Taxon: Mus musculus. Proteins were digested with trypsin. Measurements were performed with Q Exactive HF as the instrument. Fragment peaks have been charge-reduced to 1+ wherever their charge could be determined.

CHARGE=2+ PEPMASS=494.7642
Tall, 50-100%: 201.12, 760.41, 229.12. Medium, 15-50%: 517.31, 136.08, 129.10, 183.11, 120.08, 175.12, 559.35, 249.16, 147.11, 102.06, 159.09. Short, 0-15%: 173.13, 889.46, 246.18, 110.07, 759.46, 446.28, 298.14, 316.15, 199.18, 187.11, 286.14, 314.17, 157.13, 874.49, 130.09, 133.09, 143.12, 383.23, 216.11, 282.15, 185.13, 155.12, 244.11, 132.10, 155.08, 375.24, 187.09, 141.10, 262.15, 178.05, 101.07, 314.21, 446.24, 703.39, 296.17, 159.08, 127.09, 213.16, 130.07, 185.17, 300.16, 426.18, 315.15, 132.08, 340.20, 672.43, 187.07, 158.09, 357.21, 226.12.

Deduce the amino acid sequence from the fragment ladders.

Precursor m/z = 494.7642, charge = 2+, neutral mass = 987.514 Da.

y ladder from the C-terminus, baseline water + proton = 19.018:
y1 175.12: +156.10 = R
y2 262.15: +87.03 = S
y3 375.24: +113.09 = L/I
y4 446.28: +71.04 = A
y5 517.31: +71.03 = A
y6 703.39: +186.08 = W
y7 760.41: +57.02 = G
y8 889.46: +129.05 = E
Final y -> MH+: 99.06 = V

b ladder (N-terminus first), start = proton (1.007):
b2 229.12: +228.11 = maybe D + L/I, or E + V, or M + P; order not shown
b3 286.14: +57.02 = G

Match = VEGWAALSR, mass (calc.) = 987.514 Da. The masses do not tell L from I, so that choice is not read from the ladders.

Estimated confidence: secure, 99%
Annotation: Imm-E (102.06), internal-AL-CO (157.13), y1-NH3 (158.09), internal-EG-CO (159.08), Imm-W (159.09), y1 (175.12), internal-AL (185.13), internal-EG (187.07), a2 (201.12), internal-GW-CO (216.11), b2 (229.12), internal-GW (244.11), y2 (262.15), b3 (286.14), internal-GWA (315.15), y3 (375.24), y4 (446.28), y5 (517.31), y6 (703.39), y7 (760.41), y8 (889.46)